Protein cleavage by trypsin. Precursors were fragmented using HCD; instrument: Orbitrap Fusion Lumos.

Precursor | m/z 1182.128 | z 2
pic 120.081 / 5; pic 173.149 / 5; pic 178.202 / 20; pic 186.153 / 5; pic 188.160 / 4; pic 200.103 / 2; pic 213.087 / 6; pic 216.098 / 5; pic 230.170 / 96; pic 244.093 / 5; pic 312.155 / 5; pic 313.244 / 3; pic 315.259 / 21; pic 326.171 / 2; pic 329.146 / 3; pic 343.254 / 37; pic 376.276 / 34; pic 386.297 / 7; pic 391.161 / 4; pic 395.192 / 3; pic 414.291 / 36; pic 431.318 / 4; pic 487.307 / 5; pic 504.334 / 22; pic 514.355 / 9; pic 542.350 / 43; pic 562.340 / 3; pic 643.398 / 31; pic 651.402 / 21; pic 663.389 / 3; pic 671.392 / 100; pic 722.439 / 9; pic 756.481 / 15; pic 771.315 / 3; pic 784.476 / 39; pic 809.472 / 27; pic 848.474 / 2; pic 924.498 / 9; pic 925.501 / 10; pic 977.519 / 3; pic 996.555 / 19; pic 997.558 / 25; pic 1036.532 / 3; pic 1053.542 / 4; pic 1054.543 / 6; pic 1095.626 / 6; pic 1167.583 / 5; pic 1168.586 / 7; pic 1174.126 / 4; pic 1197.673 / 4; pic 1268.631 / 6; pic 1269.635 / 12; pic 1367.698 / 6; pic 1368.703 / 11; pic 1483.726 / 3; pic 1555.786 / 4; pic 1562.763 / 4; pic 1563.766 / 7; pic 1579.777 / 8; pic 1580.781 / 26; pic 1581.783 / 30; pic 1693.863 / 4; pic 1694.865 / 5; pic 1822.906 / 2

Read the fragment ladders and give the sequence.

Converting the precursor at m/z 1182.128 (2+) to neutral mass gives 2362.241 Da.

In the y series, reading runs from the C-terminus and begins at water plus a proton (19.018):
y1 376.276: +357.258 = K(+229.16)
y2 504.334: +128.058 = Q
y3 651.402: +147.068 = F
y4 722.439: +71.037 = A
y5 809.472: +87.033 = S
y6 924.498: +115.026 = D
y7 1053.542: +129.044 = E
y8 1167.583: +114.041 = N
y9 1268.631: +101.048 = T
y10 1367.698: +99.067 = V
y12 1579.777: +212.079 = tentatively D + P, order unknown
MH+ exceeds the last y ion by 783.47, corresponding to an unresolved gap

Reading from the N-terminal end, the b series starts at a proton (1.007):
b1 343.254: +342.247 = L/I with the terminal +229.16
b2 414.291: +71.037 = A
b3 542.350: +128.059 = Q
b4 671.392: +129.042 = E
b5 784.476: +113.084 = L/I
b7 996.555: +212.079 = tentatively D + P, order unknown
b8 1095.626: +99.071 = V

Together the steps give [TMT6plex]-LAQEL<212.079>VTNEDSAFQK[TMT6plex], with each open stretch written as its mass. L stands for leucine or isoleucine, which have the same mass.

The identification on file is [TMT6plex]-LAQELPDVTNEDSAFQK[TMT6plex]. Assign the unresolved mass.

- PD: calculated 212.080, observed 212.079
Whole peptide: calculated 2362.242 Da, measured 2362.241.

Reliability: 99%
Ion assignments:
b4: 671.392
whole tag: 230.170
b3: 542.350
b5: 784.476
b1: 343.254
b2: 414.291
y1: 376.276
a4: 643.398
y5: 809.472
y2: 504.334
y3: 651.402
a1: 315.259
b7: 996.555
a5: 756.481
y6 iso1: 925.501
y4: 722.439
y6: 924.498
a3: 514.355
y12: 1579.777
a2: 386.297
y9: 1268.631
int(PD): 213.087
y10: 1367.698
b8: 1095.626
int(PDV): 312.155
int(NE): 244.093
y8: 1167.583
y2-NH3: 487.307
int(TN): 216.098
imm(F): 120.081
y7: 1053.542
y12-NH3: 1562.763
int(AQE): 329.146
int(AQ): 200.103
int(LPD): 326.171